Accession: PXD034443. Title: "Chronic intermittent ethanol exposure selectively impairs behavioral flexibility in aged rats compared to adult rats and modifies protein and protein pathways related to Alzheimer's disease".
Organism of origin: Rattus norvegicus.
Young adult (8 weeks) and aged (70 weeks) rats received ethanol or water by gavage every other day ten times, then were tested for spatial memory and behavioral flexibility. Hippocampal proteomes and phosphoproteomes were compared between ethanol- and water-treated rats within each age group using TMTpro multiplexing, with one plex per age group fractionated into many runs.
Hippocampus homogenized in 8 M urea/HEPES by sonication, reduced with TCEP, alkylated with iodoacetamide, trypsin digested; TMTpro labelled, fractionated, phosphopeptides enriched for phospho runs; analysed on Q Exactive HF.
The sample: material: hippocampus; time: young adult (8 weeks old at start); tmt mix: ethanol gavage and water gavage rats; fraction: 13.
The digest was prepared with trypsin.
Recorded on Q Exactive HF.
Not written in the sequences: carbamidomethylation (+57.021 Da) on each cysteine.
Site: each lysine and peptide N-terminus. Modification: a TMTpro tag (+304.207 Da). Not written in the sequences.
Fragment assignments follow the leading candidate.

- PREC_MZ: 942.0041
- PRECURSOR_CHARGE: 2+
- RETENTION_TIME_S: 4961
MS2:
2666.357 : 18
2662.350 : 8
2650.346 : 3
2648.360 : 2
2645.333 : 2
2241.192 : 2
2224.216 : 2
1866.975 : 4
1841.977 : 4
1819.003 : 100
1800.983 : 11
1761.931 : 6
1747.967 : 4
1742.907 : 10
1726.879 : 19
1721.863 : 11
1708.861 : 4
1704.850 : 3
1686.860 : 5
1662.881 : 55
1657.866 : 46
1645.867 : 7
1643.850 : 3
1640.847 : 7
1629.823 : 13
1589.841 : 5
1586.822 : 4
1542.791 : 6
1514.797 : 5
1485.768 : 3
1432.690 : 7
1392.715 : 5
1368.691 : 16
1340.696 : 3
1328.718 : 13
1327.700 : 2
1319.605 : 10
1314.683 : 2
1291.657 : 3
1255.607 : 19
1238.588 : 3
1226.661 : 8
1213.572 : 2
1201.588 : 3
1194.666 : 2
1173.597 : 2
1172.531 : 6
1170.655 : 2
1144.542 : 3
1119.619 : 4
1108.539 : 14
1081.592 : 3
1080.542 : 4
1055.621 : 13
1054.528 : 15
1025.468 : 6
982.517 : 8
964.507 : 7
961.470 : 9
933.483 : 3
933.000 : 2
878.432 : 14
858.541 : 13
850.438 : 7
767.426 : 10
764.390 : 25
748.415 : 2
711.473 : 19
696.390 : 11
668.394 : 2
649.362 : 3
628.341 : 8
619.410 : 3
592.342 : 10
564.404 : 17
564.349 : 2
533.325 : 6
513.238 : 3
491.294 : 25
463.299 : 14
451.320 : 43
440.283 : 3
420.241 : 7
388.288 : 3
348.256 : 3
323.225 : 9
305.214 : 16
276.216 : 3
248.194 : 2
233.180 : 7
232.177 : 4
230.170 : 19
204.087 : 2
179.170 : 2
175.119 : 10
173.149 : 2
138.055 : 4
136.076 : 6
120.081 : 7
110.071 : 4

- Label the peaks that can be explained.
  y1 +K 451.32 | y2 +I 564.40 | y3 +F 711.47 | y4 +F 858.54 | y6 +NM[Oxidation] 1119.62 | y8 +GD 1291.66 | y9 +T 1392.72 | b1 +W 491.29 | b2 +T 592.34 | b3 +G 649.36 | b4 +D 764.39 | b5 +N 878.43 | b6 +M[Oxidation] 1025.47 | b7 +F 1172.53 | b8 +F 1319.61 | b9 +I 1432.69 | y6-CH4SO 1055.62 | y7-CH4SO 1170.66 | y9-CH4SO 1328.72 | b6-CH4SO 961.47 | b7-CH4SO 1108.54 | b8-CH4SO 1255.61 | b9-CH4SO 1368.69 | a1 463.30 | a2 564.35 | a5 850.44 | a7 1144.54 | precursor-H2O^2 933.00 | precursor-NH3^2 933.48 | imm F 120.08 | tag ion 305.21

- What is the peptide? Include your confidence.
  WTGDNM[Oxidation]FFIK
Match confidence: confident

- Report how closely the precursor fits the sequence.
  Calculated m/z: 942.0045; error: -0.4 ppm.

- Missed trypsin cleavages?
  There are none.